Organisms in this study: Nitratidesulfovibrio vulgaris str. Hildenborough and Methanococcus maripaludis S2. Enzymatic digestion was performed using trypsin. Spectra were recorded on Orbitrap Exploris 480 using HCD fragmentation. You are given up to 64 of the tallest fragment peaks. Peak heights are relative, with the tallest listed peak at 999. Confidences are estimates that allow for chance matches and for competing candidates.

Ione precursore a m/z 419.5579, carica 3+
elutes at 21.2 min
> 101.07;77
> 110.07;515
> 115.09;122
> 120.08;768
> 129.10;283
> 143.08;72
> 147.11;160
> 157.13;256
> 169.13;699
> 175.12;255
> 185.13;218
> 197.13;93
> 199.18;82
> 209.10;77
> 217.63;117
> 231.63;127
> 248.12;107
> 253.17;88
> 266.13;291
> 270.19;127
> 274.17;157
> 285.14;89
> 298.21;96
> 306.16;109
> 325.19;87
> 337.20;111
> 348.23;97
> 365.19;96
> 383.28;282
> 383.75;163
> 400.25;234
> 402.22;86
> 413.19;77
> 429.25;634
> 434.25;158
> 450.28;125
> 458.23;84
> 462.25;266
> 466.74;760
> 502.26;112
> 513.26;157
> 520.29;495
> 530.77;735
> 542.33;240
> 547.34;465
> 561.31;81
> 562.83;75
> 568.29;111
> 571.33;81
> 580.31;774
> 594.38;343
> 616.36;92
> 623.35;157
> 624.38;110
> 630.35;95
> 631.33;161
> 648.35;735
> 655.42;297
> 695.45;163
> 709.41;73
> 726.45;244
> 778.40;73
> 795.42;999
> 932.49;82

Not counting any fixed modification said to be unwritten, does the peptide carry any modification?
Nope.

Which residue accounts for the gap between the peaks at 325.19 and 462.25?
The distance between the peaks is 137.06, which fits the residue mass of histidine (H), 137.06.

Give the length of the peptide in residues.
Residue count: 11.

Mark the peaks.
y1 at 175.12; y2 at 306.16; y4 at 520.29; y5 at 648.35; y6 at 795.42; y7 at 932.49; y7^2 at 466.74; y8^2 at 502.26; y9^2 at 530.77; y10^2 at 580.31; b2 at 197.13; b4 at 325.19; b5 at 462.25; b5^2 at 231.63; y3-NH3 at 402.22; y5-H2O at 630.35; y5-NH3 at 631.33; y6-NH3 at 778.40; y7-NH3^2 at 458.23; a2 at 169.13; a5 at 434.25; AH internal at 209.10; GAH internal at 266.13; HF internal at 285.14; VGAH internal at 365.19; HFQ internal at 413.19; imm(Q) at 101.07; imm(H) at 110.07; imm(F) at 120.08

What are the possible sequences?
PVGAHFQTLMR
P(correct): 99%

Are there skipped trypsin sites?
Missed cleavages: none.